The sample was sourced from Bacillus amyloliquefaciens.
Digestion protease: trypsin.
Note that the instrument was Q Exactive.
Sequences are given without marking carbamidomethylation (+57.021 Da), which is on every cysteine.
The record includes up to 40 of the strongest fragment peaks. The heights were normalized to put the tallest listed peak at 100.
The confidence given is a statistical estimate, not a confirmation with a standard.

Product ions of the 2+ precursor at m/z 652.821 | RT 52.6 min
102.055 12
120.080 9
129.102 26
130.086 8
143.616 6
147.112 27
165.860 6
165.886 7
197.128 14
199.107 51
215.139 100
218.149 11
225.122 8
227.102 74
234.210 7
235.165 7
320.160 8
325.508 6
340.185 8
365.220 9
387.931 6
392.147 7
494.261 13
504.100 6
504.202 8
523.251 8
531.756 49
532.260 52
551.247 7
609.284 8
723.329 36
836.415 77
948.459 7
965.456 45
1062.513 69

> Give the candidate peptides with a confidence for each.
ELPELNDEFAK, 0.99

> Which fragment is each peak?
102.06 -> a1, 120.08 -> immonium F, 129.10 -> y1-18, 130.09 -> y1-17, 147.11 -> y1, 199.11 -> int. PE-28, 215.14 -> a2, 218.15 -> y2, 225.12 -> b2-18, 227.10 -> int. PE, 340.19 -> b3, 365.22 -> y3, 392.15 -> int. DEF, 494.26 -> y4, 523.25 -> y9-17^2+, 531.76 -> y9^2+, 532.26 -> y9^2+ M+1, 609.28 -> y5, 723.33 -> y6, 836.42 -> y7, 965.46 -> y8, 1062.51 -> y9

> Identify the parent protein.
Trigger factor (tig, A0A9Q3LFB9), residues 246 to 256.

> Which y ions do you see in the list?
y1, y2, y3, y4, y5, y6, y7, y8 and y9.

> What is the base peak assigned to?
m/z 215.139 is labelled a2, which refers to the first 2 residues (EL), charge 1+, minus CO.